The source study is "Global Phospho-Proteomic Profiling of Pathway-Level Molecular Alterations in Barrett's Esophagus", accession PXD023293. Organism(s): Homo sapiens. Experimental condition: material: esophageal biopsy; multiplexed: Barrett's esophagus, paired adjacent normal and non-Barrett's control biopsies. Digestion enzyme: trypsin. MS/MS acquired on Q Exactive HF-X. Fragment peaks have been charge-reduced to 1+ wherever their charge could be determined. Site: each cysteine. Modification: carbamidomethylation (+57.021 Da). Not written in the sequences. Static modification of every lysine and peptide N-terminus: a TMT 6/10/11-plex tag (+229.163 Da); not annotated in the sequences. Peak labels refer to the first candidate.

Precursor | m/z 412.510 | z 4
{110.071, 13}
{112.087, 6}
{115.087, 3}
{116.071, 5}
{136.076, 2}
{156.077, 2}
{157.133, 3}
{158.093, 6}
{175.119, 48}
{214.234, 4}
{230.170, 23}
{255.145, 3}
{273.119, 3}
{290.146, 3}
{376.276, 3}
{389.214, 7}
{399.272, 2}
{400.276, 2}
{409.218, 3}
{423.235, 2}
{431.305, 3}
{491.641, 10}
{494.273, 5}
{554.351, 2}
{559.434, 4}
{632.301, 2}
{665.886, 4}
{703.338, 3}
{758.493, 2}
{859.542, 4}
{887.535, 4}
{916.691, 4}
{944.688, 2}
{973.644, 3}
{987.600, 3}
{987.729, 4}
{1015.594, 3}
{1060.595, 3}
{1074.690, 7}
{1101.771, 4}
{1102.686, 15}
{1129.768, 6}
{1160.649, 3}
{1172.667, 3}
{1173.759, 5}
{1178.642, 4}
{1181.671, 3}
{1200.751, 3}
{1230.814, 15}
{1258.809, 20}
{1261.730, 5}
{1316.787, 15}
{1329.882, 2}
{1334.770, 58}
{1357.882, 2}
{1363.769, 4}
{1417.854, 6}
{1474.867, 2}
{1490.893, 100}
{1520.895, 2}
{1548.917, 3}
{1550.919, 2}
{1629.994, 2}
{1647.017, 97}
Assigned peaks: 1647.017: precursor, 175.119: y1, 230.170: whole tag, 1258.809: b5, 1230.814: a5, 491.641: b7+++, 389.214: y3, 112.087: imm. R-NH3, 1129.768: b4, 158.093: y1-NH3, 916.691: a2, 559.434: a1, 987.729: a3, 1101.771: a4, 1060.595: y7, 290.146: y2, 273.119: y2-NH3, 703.338: y6, 632.301: y5, 944.688: b2, 1357.882: b6, 1329.882: a6
First choice: KKANEVDR, 99%
Modified residues: only the fixed ones
Intensity explained: 46%
Neutral mass: 1646.011 Da
Order not shown by the fragments: none